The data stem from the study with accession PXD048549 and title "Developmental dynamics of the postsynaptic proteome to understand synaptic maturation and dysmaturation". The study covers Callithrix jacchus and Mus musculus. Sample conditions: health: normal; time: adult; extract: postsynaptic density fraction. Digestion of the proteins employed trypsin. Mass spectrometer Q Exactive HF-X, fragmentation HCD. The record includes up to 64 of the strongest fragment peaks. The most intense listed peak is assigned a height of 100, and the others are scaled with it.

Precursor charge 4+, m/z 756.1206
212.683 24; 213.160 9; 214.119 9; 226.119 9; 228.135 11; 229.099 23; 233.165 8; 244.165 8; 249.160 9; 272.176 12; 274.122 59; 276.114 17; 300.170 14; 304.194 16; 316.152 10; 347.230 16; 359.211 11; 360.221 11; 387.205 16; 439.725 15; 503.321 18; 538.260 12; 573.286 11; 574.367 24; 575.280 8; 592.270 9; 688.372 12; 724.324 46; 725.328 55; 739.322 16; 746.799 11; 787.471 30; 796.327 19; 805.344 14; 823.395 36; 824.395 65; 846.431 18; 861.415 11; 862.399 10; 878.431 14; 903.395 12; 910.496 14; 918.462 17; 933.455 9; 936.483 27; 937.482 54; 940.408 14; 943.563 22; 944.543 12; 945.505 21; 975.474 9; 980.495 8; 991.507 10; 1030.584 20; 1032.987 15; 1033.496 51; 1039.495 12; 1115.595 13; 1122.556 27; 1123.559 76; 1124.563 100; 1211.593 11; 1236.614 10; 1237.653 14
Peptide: SC[Carboxymethyl]HGWVLGEHGDSSVPVWSGVNVAGVSLK (0.90)
Residues whose order the peaks leave open: S1-V15, P16-V17, G20-V21, N22-V23, G25-V26, S27-K29
Labelled peaks: y3 (347.230), y5 (503.321), y6 (574.367), y8 (787.471), y10 (943.563), y11 (1030.584), b15(2+) (805.344), b17(2+) (903.395), b14-H2O(2+) (746.799), b15-H2O(2+) (796.327)